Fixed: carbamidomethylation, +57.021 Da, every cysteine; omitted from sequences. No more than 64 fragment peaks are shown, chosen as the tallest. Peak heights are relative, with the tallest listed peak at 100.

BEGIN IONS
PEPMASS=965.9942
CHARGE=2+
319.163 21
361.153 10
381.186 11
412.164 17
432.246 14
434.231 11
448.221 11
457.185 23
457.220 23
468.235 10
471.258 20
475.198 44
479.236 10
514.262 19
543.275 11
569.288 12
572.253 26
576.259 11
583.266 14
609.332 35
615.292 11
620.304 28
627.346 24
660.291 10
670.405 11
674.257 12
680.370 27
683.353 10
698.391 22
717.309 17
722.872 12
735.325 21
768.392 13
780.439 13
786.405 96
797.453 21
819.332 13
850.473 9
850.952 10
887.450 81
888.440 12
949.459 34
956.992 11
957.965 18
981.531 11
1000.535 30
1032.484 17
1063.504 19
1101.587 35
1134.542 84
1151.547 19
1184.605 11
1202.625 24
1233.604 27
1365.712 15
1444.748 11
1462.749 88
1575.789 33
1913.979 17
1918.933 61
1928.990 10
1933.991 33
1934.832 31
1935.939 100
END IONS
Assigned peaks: 434.231 = y4, 514.262 = b5, 609.332 = b6-H2O, 620.304 = y6, 627.346 = b6, 680.370 = b7-H2O, 698.391 = b7, 717.309 = y7-H2O, 735.325 = y7, 786.405 = y16-H2O^2, 797.453 = b8, 850.473 = b9-H2O, 949.459 = y9, 956.992 = precursor-H2O^2, 1063.504 = y10, 1134.542 = y11, 1233.604 = y12, 1365.712 = b14-NH3
Leading candidate: VQNATLAVANITN(+0.98)ADSATR, almost certain
Monoisotopic mass: 1929.9756 Da
Mass error: -0.9 ppm
From protein: Stomatin (STOM, P27105)
Residues: 126-144
Protein's organism: Homo sapiens
Observed mass: 1929.974 Da
Order not fixed by the main ion series: V1-T5, I11-T12, A14-D15, S16-R19

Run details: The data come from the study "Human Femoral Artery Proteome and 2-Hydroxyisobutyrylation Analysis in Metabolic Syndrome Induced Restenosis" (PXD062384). Species of origin: Homo sapiens. Cleaved with trypsin. For these measurements the instrument was timsTOF Pro. The software merged each recognised isotope cluster into one peak at charge 1.